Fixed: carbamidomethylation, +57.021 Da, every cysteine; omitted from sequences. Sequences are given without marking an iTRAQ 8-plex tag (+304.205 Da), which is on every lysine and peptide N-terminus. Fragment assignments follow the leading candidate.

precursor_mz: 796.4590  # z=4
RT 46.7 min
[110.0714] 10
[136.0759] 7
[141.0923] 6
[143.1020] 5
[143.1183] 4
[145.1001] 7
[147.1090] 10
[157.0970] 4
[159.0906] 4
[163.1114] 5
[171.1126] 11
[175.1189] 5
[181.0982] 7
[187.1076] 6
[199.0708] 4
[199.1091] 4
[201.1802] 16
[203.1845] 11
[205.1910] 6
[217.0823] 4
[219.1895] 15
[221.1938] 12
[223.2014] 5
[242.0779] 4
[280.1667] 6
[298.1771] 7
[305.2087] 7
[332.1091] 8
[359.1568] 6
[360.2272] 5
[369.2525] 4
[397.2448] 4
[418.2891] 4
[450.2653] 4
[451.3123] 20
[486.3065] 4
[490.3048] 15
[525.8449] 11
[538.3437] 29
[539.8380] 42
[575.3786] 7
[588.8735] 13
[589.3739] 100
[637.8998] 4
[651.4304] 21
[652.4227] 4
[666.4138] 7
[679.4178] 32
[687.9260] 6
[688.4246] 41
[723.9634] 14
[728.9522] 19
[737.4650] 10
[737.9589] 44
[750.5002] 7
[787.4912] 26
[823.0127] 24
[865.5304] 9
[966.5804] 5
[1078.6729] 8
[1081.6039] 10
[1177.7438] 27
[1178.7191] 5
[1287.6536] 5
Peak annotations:
451.3123  y1
538.3437  y2
651.4304  y3
750.5002  y4
865.5304  y5
966.5804  y6
1081.6039  y7
369.2525  b1^2
490.3048  b3^2
1078.6729  b4
539.8380  b4^2
1177.7438  b5
589.3739  b5^2
637.8998  b6^2
688.4246  b7^2
737.9589  b8^2
787.4912  b9^2
823.0127  b10^2
679.4178  b7-H2O^2
728.9522  b8-H2O^2
143.1183  VA-CO internal
157.0970  VG internal
171.1126  VA internal
199.0708  DT-H2O internal
217.0823  DT internal
332.1091  DTD internal
397.2448  VVPT internal
305.2087  cleaved tag
Interpretation: KQNVVPTVVAVGSDVDTDVLSK
Confidence: very high
Calculated mass: 3181.8326 Da
Mass error: -8.1 ppm
Bonds covered: 16 of 21
Source protein: Collagen alpha-2(VI) chain (COL6A2, A0A8C2NYL9)
Location: 974-995
Species: Capra hircus
Observed mass: 3181.807 Da
Order not shown by the fragments: Q2-N3, V11-V15

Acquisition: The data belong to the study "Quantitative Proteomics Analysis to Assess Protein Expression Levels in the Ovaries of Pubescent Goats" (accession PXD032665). The sample was taken from Capra hircus. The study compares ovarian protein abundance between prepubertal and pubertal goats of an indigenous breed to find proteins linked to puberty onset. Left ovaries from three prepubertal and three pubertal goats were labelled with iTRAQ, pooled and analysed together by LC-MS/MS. Recorded for this sample: strain: Anhui white goat; material: ovary; itraq mix: prepubertal and pubertal ovaries. Enzyme used for proteolysis: trypsin. The instrument was Q Exactive HF.